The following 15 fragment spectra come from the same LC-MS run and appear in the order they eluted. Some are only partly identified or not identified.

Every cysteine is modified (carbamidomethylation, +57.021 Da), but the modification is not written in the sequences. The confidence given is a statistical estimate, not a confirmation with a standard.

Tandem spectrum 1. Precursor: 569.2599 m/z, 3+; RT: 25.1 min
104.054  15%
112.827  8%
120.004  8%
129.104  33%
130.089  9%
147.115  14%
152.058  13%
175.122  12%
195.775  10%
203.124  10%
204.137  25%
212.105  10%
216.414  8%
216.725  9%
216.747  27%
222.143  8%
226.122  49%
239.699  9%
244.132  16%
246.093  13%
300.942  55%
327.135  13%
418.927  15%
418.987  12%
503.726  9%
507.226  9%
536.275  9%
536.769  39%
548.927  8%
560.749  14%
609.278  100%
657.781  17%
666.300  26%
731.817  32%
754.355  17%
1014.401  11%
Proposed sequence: GSVMNPNDHPH(+15.99)GGGEGK (tentative, 50%); alternatively GSVMNPNDHP(+15.99)HGGGEGK (speculative, 20%); alternatively none of these (speculative, 30%)
These differ only in where the modification sits.
Assigned peaks (top candidate): 104.054 Imm-M | 129.104 y1-H2O+ | 130.089 y1-NH3+ | 147.115 y1+ | 204.137 y2+ | 212.105 internal NP | 226.122 b3-H2O+ | 244.132 b3+ | 246.093 internal MN | 327.135 internal PND | 503.726 y10++ | 560.749 y11++ | 609.278 y12++ | 657.781 y13-NH3++ | 666.300 y13++ | 731.817 y14++ | 754.355 y8+

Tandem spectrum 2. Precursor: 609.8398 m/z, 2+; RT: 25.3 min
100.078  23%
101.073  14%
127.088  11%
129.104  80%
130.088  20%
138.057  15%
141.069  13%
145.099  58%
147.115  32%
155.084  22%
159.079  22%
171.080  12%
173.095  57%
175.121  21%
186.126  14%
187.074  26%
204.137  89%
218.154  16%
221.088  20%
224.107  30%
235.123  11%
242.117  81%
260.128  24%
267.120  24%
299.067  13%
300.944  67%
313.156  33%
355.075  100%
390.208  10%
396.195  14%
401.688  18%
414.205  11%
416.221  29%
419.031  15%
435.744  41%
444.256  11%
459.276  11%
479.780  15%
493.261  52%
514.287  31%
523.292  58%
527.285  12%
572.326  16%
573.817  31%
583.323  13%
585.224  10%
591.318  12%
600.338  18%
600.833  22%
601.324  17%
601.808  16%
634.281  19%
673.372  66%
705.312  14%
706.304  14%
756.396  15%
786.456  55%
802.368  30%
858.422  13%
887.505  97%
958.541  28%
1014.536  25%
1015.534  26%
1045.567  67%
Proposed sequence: ATSATLTRPDGK via the M+1 peak (firm, 99%)
Assigned peaks: 129.104 y1-H2O+ | 130.088 y1-NH3+ | 141.069 internal SA-H2O | 145.099 a2+ | 147.115 y1+ | 155.084 b2-H2O+ | 159.079 internal SA | 173.095 b2+ | 186.126 y2-H2O+ | 204.137 y2+ | 242.117 b3-H2O+ | 260.128 b3+ | 313.156 b4-H2O+ | 414.205 b5-H2O+ | 416.221 y4+ | 435.744 y8-NH3++ | 444.256 y8++ | 479.780 y9++ | 514.287 y10-H2O++ | 523.292 y10++ | 527.285 b6-H2O+ | 572.326 y5+ | 573.817 y11++ | 600.338 parent-H2O++ | 673.372 y6+ | 786.456 y7+ | 887.505 y8+ | 958.541 y9+ | 1014.536 b10+ | 1015.534 b10+ isotope | 1045.567 y10+

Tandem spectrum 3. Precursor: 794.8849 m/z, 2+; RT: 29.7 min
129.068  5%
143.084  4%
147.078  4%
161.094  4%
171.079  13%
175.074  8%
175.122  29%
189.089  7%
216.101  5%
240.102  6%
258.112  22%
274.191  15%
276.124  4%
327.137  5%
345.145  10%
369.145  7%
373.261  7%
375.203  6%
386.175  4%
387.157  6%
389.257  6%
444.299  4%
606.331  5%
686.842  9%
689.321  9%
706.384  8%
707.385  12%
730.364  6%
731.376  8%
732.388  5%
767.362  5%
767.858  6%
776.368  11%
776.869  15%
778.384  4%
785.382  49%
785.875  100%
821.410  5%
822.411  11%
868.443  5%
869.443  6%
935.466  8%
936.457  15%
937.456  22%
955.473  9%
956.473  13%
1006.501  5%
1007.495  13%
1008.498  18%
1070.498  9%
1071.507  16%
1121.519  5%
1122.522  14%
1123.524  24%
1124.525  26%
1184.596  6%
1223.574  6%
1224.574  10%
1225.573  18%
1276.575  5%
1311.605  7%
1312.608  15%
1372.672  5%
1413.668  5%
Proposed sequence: QSSTLDSHNELAER via the M+2 peak (good, 90%)
Assigned peaks: 175.122 y1+ | 216.101 b2+ | 375.203 y3+ | 386.175 b4-H2O+ | 387.157 b4-NH3+ | 731.376 y6+ | 868.443 y7+ | 869.443 y7+ isotope | 937.456 y8-H2O+ | 955.473 y8+ | 956.473 y8+ isotope | 1070.498 y9+ | 1071.507 y9+ isotope

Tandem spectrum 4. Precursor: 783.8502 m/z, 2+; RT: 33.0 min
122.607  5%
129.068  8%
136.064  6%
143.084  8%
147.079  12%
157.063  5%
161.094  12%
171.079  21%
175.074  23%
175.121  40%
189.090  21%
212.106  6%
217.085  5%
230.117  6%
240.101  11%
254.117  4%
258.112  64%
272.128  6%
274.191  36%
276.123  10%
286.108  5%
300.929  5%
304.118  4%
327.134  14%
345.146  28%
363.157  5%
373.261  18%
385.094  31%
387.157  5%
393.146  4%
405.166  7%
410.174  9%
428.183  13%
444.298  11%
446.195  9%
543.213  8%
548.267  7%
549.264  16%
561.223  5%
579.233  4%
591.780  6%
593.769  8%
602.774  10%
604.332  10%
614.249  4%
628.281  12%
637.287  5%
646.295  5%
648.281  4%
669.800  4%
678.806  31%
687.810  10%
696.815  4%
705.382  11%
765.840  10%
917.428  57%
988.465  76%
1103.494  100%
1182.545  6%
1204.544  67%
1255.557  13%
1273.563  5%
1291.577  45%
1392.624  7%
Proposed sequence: SSTSTDAN(-17.03)DTCAVVR (fair, 75%); alternatively none of these (speculative, 25%)
Assigned peaks: 147.079 a2+ | 157.063 b2-H2O+ | 161.094 internal ST-CO | 171.079 internal ST-H2O | 175.074 b2+ | 175.121 y1+ | 189.090 internal ST | 217.085 internal TD | 258.112 b3-H2O+ | 274.191 y2+ | 276.123 b3+ | 286.108 internal STD-H2O | 304.118 internal STD | 345.146 b4-H2O+ | 363.157 b4+ | 373.261 y3+ | 405.166 internal TSTD | 444.298 y4+ | 446.195 b5-H2O+ | 561.223 b6-H2O+ | 579.233 b6+ | 593.769 y11-H2O++ | 602.774 y11++ | 604.332 y5+ | 637.287 y12-H2O++ | 646.295 y12++ | 687.810 y13-H2O++ | 696.815 y13++ | 705.382 y6+ | 917.428 y8+ | 988.465 y9+ | 1103.494 y10+ | 1204.544 y11+ | 1273.563 y12-H2O+ | 1291.577 y12+ | 1392.624 y13+

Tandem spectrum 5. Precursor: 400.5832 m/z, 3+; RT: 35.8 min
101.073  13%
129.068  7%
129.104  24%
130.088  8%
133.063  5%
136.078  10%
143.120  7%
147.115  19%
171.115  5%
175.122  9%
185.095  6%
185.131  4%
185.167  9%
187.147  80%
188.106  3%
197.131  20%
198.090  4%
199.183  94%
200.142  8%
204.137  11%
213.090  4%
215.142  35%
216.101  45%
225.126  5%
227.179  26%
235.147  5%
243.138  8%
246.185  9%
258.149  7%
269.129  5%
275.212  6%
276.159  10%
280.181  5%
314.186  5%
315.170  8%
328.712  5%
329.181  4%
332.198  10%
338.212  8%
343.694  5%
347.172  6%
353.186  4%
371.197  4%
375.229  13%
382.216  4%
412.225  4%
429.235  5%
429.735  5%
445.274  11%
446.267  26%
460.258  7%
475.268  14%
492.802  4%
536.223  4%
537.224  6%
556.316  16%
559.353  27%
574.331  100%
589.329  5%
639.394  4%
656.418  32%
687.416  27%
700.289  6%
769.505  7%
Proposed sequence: TLTNLPNGLKK via the M+1 peak (firm, 99%)
Assigned peaks: 129.104 y1-H2O+ | 130.088 y1-NH3+ | 147.115 y1+ | 187.147 a2+ | 197.131 b2-H2O+ | 215.142 b2+ | 269.129 internal PNG | 275.212 y2+ | 328.712 y6++ | 382.216 internal LPNG | 412.225 b4-H2O+ | 492.802 y9++ | 639.394 y6-NH3+ | 656.418 y6+ | 769.505 y7+

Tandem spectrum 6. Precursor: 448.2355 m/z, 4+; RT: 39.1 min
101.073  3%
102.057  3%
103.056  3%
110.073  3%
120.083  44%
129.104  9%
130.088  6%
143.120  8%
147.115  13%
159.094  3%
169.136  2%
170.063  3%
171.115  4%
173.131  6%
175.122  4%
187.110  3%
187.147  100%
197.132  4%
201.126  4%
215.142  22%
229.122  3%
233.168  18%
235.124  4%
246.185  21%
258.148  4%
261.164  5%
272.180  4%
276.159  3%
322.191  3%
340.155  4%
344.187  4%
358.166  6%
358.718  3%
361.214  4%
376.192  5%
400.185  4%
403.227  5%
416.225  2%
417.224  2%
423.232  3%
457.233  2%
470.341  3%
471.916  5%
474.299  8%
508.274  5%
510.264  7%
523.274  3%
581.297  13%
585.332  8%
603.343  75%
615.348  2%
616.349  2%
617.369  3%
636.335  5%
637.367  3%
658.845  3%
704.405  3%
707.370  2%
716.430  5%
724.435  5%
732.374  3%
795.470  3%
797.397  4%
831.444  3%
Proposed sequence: FIDPHNKNELASFEK via the M+1 peak (firm, 99%)
Assigned peaks: 102.057 Imm-E | 110.073 Imm-H | 120.083 Imm-F | 129.104 y1-H2O+ | 130.088 y1-NH3+ | 147.115 y1+ | 233.168 a2+ | 258.148 y2-H2O+ | 261.164 b2+ | 276.159 y2+ | 376.192 b3+ | 423.232 y3+ | 471.916 y12+++ | 510.264 y4+ | 581.297 y5+ | 658.845 y11++ | 707.370 y12++

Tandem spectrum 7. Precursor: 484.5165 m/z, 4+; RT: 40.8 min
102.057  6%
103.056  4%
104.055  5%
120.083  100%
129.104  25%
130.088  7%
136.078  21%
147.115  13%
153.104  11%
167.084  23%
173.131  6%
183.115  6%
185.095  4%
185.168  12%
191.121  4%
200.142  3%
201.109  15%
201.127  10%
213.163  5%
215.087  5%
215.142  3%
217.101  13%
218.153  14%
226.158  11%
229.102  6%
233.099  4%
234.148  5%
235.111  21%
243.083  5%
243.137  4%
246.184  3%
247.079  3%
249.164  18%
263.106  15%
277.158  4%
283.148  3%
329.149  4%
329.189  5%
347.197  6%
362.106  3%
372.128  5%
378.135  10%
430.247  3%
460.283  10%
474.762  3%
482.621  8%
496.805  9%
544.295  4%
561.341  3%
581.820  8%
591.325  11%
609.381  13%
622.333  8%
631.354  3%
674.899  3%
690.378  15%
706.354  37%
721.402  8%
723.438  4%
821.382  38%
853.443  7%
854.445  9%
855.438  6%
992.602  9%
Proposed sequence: EMEVPMPKPTAHQVIVK via the M+1 peak (good, 90%)
Assigned peaks: 102.057 a1+ | 104.055 Imm-M | 129.104 y1-H2O+ | 130.088 y1-NH3+ | 147.115 y1+ | 233.099 a2+ | 243.083 b2-H2O+ | 246.184 y2+ | 372.128 b3-H2O+ | 482.621 y13+++ | 496.805 y9++ | 609.381 y11++ | 674.899 y12++ | 992.602 y9+

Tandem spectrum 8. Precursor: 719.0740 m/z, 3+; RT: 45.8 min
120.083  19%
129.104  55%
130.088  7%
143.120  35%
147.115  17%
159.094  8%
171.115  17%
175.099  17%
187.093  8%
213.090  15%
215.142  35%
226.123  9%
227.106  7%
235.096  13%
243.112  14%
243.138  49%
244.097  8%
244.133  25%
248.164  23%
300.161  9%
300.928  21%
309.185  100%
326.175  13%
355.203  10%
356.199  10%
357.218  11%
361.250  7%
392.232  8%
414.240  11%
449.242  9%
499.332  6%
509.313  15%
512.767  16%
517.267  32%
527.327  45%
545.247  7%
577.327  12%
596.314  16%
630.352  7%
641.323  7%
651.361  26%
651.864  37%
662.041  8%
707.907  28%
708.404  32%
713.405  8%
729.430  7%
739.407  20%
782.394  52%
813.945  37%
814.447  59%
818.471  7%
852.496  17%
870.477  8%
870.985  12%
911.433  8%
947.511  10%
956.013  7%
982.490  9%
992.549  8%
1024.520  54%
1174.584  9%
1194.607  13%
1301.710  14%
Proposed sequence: GIDKLPDIPEKEQISEITK via the M+2 peak (firm, 99%)
Assigned peaks: 129.104 y1-H2O+ | 130.088 y1-NH3+ | 143.120 a2+ | 147.115 y1+ | 171.115 b2+ | 248.164 y2+ | 326.175 internal LPD | 355.203 internal PEK | 357.218 internal IDK | 361.250 y3+ | 414.240 b4+ | 499.332 a5+ | 509.313 b5-H2O+ | 527.327 b5+ | 577.327 y5+ | 651.361 y11++ | 651.864 y11++ isotope | 707.907 y12++ | 708.404 y12++ isotope | 739.407 b7+ | 813.945 y14++ | 814.447 y14++ isotope | 818.471 y7+ | 852.496 b8+ | 870.477 y15++ | 870.985 y15++ isotope | 947.511 y8+ | 1301.710 y11+

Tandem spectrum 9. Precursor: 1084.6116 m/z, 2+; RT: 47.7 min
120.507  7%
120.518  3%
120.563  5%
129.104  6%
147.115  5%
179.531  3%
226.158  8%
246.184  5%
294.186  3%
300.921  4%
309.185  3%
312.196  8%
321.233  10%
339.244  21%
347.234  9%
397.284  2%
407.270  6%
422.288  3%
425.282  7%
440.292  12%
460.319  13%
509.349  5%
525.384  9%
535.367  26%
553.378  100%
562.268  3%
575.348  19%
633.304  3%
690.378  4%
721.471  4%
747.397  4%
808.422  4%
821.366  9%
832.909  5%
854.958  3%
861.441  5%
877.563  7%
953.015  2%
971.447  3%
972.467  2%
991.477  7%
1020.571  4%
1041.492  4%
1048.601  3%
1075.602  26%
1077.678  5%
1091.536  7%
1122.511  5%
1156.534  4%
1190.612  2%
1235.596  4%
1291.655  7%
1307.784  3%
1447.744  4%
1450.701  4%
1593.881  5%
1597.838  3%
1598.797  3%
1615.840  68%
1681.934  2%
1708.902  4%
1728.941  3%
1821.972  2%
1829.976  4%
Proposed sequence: KPITIPAGVTVTENGN(+0.98)DITVK (firm, 99%)
Assigned peaks: 129.104 y1-H2O+ | 147.115 y1+ | 226.158 b2+ | 246.184 y2+ | 294.186 internal PIT-H2O | 312.196 internal PIT | 321.233 b3-H2O+ | 339.244 b3+ | 347.234 y3+ | 425.282 internal PITI | 440.292 b4+ | 460.319 y4+ | 525.384 a5+ | 535.367 b5-H2O+ | 553.378 b5+ | 575.348 y5+ | 690.378 y6+ | 721.471 b7+ | 747.397 y7+ | 808.422 y16++ | 854.958 b17++ | 861.441 y8+ | 877.563 b9+ | 953.015 b19-H2O++ | 972.467 y9-H2O+ | 1075.602 parent-H2O++ | 1077.678 b11+ | 1091.536 y10+ | 1190.612 y11+ | 1291.655 y12+ | 1307.784 b13+ | 1447.744 y14+ | 1593.881 b16+ | 1597.838 y16-H2O+ | 1615.840 y16+ | 1708.902 b17+ | 1821.972 b18+ | 1829.976 y18+

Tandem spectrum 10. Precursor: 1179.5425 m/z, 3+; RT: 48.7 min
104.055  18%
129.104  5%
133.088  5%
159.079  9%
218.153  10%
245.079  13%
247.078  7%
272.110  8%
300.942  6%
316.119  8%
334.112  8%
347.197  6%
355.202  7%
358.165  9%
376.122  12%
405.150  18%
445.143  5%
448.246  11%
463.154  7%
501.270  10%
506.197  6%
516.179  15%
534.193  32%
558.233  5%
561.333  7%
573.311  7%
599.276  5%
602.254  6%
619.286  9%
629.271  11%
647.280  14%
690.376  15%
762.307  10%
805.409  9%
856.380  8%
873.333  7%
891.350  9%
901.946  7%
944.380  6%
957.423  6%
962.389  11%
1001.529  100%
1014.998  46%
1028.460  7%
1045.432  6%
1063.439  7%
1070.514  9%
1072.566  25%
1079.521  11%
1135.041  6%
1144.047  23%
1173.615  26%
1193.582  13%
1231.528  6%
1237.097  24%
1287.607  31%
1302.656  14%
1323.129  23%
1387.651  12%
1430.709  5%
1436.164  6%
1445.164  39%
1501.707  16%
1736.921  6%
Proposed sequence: ASMDEIDEATSVEEPEKDEQETAPVDELTEAK via the M+1 peak (firm, 99%)
Assigned peaks: 104.055 Imm-M | 129.104 y1-H2O+ | 159.079 b2+ | 218.153 y2+ | 245.079 internal DE | 247.078 internal MD | 272.110 b3-H2O+ | 316.119 internal DEA | 334.112 internal SMD | 347.197 y3+ | 355.202 internal PEK | 358.165 internal DEI | 376.122 internal MDE | 405.150 b4+ | 448.246 y4+ | 463.154 internal SMDE | 501.270 y9++ | 506.197 a5+ | 516.179 b5-H2O+ | 534.193 b5+ | 561.333 y5+ | 599.276 internal PEKDE | 619.286 a6+ | 629.271 b6-H2O+ | 647.280 b6+ | 690.376 y6+ | 762.307 b7+ | 805.409 y7+ | 873.333 b8-H2O+ | 891.350 b8+ | 901.946 y16++ | 944.380 b9-H2O+ | 962.389 b9+ | 1001.529 y9+ | 1014.998 y18++ | 1045.432 b10-H2O+ | 1063.439 b10+ | 1070.514 y19-H2O++ | 1072.566 y10+ | 1079.521 y19++ | 1135.041 y20-H2O++ | 1144.047 y20++ | 1173.615 y11+ | 1193.582 y21++ | 1231.528 b12-H2O+ | 1237.097 y22++ | 1287.607 y23++ | 1302.656 y12+ | 1323.129 y24++ | 1387.651 y25++ | 1430.709 y13+ | 1436.164 y26-H2O++ | 1445.164 y26++ | 1501.707 y27++

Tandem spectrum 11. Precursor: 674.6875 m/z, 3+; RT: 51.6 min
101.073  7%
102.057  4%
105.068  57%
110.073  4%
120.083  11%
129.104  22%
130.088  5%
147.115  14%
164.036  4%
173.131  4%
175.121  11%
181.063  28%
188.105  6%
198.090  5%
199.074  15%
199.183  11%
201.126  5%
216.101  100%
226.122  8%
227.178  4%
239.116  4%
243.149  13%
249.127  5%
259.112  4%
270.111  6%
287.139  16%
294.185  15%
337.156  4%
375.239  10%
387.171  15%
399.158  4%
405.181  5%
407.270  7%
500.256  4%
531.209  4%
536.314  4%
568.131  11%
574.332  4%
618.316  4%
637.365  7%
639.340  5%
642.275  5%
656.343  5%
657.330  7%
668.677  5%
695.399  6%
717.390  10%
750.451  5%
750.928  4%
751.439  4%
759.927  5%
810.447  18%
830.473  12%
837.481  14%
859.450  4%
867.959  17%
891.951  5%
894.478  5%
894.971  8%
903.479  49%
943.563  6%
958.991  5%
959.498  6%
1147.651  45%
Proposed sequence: SQADTENKPNVSLTELFK via the M+1 peak (firm, 99%)
Assigned peaks: 101.073 Imm-Q | 102.057 Imm-E | 120.083 Imm-F | 129.104 y1-H2O+ | 130.088 y1-NH3+ | 147.115 y1+ | 173.131 internal SL-CO | 188.105 a2+ | 198.090 b2-H2O+ | 199.074 b2-NH3+ | 201.126 internal SL | 216.101 b2+ | 243.149 internal NK | 270.111 b3-NH3+ | 287.139 b3+ | 294.185 y2+ | 407.270 y3+ | 536.314 y4+ | 574.332 y10++ | 637.365 y5+ | 668.677 parent-NH3+++ | 695.399 y12++ | 750.451 y6+ | 759.927 y13++ | 810.447 y14++ | 837.481 y7+ | 859.450 y15-NH3++ | 867.959 y15++ | 894.478 y16-H2O++ | 894.971 y16-NH3++ | 903.479 y16++ | 958.991 y17-NH3++ | 959.498 y17-NH3++ isotope | 1147.651 y10+

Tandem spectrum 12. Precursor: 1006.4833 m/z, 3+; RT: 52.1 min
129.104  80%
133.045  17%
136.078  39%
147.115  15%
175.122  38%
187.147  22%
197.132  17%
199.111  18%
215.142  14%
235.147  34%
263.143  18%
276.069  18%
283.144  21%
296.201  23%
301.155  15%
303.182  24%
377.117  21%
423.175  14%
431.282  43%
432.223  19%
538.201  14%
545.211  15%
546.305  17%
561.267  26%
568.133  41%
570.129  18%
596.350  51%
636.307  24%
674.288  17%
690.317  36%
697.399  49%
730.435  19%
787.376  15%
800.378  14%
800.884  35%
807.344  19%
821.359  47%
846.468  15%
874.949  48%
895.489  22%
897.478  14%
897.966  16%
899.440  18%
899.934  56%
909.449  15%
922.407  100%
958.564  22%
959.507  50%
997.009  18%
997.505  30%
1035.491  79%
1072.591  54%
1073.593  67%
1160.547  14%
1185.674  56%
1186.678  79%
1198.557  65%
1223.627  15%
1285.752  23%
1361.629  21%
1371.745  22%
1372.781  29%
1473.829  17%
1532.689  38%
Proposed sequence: DGKPVVTPSQDM(+15.99)VLGNYYLTMEEEQR via the M+2 peak (fair, 80%); alternatively DGKPVVTPSQ(+0.98)DM(+15.99)VLGNYYLTMEEEQR via the M+1 peak (speculative, 5%); alternatively none of these (speculative, 15%)
The extra dalton could be deamidation or an isotope peak.
Assigned peaks (top candidate): 136.078 Imm-Y | 175.122 y1+ | 283.144 b3-H2O+ | 296.201 internal PVV | 301.155 b3+ | 303.182 y2+ | 432.223 y3+ | 561.267 y4+ | 596.350 b6+ | 636.307 b12++ | 674.288 internal PSQDM(+15.99)V | 690.317 y5+ | 697.399 b7+ | 821.359 y6+ | 909.449 b17++ | 922.407 y7+ | 1035.491 y8+ | 1198.557 y9+ | 1361.629 y10+ | 1532.689 y12+

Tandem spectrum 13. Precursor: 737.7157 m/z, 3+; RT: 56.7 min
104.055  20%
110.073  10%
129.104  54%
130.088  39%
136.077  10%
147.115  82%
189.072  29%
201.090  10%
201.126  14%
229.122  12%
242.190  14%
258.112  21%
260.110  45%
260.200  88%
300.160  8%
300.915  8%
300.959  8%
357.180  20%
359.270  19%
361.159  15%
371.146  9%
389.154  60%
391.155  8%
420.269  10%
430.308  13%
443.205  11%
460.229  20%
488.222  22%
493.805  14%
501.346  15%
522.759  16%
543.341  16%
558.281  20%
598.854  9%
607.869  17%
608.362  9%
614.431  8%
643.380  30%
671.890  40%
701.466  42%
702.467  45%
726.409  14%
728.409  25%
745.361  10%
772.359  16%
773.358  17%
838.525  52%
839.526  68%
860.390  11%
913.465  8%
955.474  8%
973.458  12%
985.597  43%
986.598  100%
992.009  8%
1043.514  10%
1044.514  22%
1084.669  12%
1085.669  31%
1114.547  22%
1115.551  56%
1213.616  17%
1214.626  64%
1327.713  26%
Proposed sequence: VEGVYAMHGSLTSGVTELFGR via the M+1 peak (tentative, 45%); alternatively none of these (tentative, 55%)
Assigned peaks: 104.055 Imm-M | 110.073 Imm-H | 136.077 Imm-Y | 201.126 a2+ | 229.122 b2+ | 913.465 y17++

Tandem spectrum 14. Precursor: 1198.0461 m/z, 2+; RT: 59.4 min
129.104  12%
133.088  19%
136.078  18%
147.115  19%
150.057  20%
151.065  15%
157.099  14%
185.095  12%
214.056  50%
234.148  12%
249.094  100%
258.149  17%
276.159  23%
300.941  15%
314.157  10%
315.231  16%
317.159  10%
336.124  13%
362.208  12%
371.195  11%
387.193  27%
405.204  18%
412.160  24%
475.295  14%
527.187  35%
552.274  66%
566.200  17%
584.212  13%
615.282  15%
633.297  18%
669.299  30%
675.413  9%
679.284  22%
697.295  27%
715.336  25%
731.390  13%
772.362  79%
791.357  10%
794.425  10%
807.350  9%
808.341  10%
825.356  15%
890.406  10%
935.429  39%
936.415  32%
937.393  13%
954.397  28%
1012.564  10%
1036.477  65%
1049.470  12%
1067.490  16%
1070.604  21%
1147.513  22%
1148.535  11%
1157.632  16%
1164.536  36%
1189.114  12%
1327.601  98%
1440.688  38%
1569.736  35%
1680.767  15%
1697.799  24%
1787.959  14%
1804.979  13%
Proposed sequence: TM(+15.99)YDGLQEIYQTYGYFEEK via the M+1 peak (firm, 99%)
Assigned peaks: 129.104 y1-H2O+ | 136.078 Imm-Y | 147.115 y1+ | 185.095 b2-CH4SO+ | 249.094 b2+ | 258.149 y2-H2O+ | 276.159 y2+ | 336.124 internal YDG | 371.195 internal LQE | 387.193 y3-H2O+ | 405.204 y3+ | 412.160 b3+ | 527.187 b4+ | 552.274 y4+ | 566.200 b5-H2O+ | 584.212 b5+ | 633.297 b6-CH4SO+ | 669.299 a6+ | 679.284 b6-H2O+ | 697.295 b6+ | 715.336 y5+ | 772.362 y6+ | 807.350 b7-H2O+ | 825.356 b7+ | 890.406 b8-CH4SO+ | 935.429 y7+ | 954.397 b8+ | 1036.477 y8+ | 1049.470 b9-H2O+ | 1067.490 b9+ | 1147.513 y9-NH3+ | 1164.536 y9+ | 1327.601 y10+ | 1440.688 y11+ | 1569.736 y12+ | 1680.767 y13-NH3+ | 1697.799 y13+

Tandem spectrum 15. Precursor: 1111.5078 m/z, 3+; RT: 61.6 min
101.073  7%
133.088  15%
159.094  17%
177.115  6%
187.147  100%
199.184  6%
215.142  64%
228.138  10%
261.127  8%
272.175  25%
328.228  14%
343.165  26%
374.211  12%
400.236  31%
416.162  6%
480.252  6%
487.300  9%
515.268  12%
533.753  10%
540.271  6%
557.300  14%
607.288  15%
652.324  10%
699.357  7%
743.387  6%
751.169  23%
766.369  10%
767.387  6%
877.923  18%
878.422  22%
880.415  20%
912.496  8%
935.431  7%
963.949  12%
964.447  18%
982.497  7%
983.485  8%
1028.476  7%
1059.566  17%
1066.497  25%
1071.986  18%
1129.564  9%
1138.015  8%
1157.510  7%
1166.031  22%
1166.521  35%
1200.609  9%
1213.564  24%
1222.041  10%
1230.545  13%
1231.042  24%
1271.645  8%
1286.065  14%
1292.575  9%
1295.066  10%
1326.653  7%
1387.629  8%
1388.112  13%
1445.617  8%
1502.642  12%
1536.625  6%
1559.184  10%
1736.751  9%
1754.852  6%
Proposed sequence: TILNDWQEGMSEGN(+0.98)GWNALFWNNHDQPR via the M+2 peak (good, 90%)
Assigned peaks: 101.073 Imm-Q | 159.094 Imm-W | 187.147 a2+ | 215.142 b2+ | 228.138 internal LN | 272.175 y2+ | 328.228 b3+ | 343.165 internal LND | 400.236 y3+ | 416.162 internal NDW | 515.268 y4+ | 533.753 y8++ | 540.271 b5-NH3+ | 557.300 b5+ | 607.288 y9++ | 652.324 y5+ | 743.387 b6+ | 766.369 y6+ | 877.923 y14++ | 878.422 y14++ isotope | 880.415 y7+ | 935.431 y15++ | 963.949 y16++ | 964.447 y16++ isotope | 1028.476 y17++ | 1066.497 y8+ | 1071.986 y18++ | 1157.510 y20-NH3++ | 1213.564 y9+ | 1230.545 y21++ | 1231.042 y21++ isotope | 1286.065 y22-NH3++ | 1326.653 y10+ | 1754.852 y14+

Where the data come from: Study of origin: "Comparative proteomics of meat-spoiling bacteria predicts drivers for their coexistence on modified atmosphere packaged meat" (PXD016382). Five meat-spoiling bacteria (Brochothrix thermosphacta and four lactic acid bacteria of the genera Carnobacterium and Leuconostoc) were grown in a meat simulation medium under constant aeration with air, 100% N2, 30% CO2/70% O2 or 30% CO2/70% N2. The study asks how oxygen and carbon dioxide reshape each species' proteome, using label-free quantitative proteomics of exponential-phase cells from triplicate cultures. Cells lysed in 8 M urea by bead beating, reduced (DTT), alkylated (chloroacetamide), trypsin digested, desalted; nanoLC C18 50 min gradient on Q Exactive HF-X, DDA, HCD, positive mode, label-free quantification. Experimental condition: material: bacterial cells; medium: meat simulation medium; time: exponential growth phase. Digestion of the proteins employed trypsin. The fragmentation method was HCD, and the measurements were made on Q Exactive HF-X.